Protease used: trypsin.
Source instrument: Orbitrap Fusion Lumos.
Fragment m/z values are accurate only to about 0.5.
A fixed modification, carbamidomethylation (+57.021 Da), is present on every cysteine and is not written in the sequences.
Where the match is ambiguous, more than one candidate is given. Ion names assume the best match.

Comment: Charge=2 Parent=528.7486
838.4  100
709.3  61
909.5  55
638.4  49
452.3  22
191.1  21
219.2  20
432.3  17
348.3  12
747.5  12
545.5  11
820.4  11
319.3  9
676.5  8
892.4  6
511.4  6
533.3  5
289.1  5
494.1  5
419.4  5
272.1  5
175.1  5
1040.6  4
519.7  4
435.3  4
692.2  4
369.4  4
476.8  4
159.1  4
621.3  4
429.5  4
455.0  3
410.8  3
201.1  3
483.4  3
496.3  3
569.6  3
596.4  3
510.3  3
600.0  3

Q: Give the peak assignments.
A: y1 +R (175.1) | y2 +N (289.1) | y3 +Y (452.3) | y4 +W (638.4) | y5 +A (709.3) | y6 +E (838.4) | y7 +A (909.5) | b2 +FA (219.2) | b3 +E (348.3) | y2-NH3 (272.1) | y3-NH3 (435.3) | y4-NH3 (621.3) | y6-H2O (820.4) | y7-NH3 (892.4) | b2-H2O (201.1) | a2 (191.1) | imm(W) (159.1)

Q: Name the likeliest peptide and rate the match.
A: FAEAWYNR
Certainty: 99%
Runners-up: -

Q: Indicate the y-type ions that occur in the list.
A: y1, y2, y3, y4, y5, y6 and y7.

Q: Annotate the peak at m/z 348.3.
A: The m/z 348.3 peak is b3, meaning the first 3 residues (FAE), charge 1+.